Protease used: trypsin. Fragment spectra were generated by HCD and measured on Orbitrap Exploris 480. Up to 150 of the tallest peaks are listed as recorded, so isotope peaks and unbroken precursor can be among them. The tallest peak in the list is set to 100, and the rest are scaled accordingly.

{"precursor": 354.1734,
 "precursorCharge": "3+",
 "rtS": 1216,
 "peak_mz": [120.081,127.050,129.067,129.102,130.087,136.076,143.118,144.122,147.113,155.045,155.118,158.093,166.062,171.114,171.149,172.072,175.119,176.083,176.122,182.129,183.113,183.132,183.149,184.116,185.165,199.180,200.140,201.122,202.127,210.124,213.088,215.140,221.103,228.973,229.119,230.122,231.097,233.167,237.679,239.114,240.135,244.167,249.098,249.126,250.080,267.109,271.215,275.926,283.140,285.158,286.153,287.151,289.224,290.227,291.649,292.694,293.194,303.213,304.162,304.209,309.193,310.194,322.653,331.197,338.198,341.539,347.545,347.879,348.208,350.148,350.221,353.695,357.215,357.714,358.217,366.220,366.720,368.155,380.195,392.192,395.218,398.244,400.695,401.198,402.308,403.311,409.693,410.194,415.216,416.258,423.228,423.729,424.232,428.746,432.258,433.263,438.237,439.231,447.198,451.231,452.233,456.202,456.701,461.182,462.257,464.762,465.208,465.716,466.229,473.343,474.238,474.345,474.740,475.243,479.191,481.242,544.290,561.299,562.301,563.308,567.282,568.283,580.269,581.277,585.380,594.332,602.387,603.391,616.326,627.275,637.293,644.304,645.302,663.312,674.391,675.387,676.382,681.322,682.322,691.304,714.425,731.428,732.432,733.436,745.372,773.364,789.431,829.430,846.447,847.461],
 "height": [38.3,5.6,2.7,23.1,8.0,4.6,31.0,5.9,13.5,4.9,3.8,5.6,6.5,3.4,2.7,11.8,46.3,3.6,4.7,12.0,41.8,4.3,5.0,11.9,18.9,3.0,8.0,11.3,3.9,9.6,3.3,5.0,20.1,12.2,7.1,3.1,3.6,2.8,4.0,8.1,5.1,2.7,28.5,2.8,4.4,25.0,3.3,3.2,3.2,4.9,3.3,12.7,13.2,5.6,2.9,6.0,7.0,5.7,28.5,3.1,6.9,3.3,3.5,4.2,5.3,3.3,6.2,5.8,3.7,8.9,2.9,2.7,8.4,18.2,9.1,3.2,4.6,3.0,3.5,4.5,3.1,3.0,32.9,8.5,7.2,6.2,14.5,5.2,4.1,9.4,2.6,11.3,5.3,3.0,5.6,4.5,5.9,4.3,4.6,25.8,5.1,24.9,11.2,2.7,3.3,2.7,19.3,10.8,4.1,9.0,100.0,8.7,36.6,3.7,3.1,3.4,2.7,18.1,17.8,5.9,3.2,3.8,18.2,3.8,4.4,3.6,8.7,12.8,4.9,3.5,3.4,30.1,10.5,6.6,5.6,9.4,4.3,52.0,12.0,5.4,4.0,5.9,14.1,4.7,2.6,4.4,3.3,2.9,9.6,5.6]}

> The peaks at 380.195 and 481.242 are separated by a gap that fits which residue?
Taking the difference yields 101.047, in agreement with threonine (T), residue mass 101.048.

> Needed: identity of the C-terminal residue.
That is arginine (R).

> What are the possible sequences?
LEHTEFER
Est. probability: 0.99

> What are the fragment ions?
immonium F = 120.081 | y1-NH3 = 158.093 | y1 = 175.119 | y1 isotope = 176.122 | a2 = 215.140 | y2-H2O = 286.153 | y2 = 304.162 | EHT-H2O internal = 350.148 | EHT internal = 368.155 | b3 = 380.195 | y6++ = 409.693 | y6++ isotope = 410.194 | y3 = 451.231 | y3 isotope = 452.233 | y7-H2O++ = 465.208 | b4 = 481.242 | y4 = 580.269 | y4 isotope = 581.277 | y5-H2O = 663.312 | y5 = 681.322 | y5 isotope = 682.322

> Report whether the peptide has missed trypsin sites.
Count: 0.

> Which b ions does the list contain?
b3 and b4.